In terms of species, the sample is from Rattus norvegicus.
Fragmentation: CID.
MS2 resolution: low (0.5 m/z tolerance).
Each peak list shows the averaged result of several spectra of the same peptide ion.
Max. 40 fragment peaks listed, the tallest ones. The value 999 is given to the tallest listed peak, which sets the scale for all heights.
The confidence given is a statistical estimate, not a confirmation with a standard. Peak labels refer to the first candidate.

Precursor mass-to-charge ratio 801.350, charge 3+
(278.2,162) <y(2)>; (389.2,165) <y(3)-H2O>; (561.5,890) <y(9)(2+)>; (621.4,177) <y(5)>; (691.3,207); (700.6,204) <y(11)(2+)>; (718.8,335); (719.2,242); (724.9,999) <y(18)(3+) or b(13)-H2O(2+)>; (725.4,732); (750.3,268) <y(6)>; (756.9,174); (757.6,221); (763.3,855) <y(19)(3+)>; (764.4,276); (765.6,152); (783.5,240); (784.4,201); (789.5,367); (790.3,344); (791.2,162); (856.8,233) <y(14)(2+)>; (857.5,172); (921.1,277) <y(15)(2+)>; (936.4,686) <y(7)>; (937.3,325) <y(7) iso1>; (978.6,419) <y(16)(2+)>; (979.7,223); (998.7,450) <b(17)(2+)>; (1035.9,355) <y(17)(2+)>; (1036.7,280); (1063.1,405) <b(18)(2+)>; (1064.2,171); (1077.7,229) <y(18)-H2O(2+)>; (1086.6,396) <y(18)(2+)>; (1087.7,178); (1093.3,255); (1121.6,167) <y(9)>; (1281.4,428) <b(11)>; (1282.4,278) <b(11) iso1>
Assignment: DDTDDEIAKYDGKWEVDEMK, probability 0.99
Modifications: none
Chemical formula: C102H152N24O41S
Calculated mass: 2401.0268 Da
Intensity explained: 63%
Source protein: Calnexin (Canx, P35565)
Organism: Rattus norvegicus
Stretches of unproven order: I7-K9, Y10-D11, G12-K13, V16-D17, M19-K20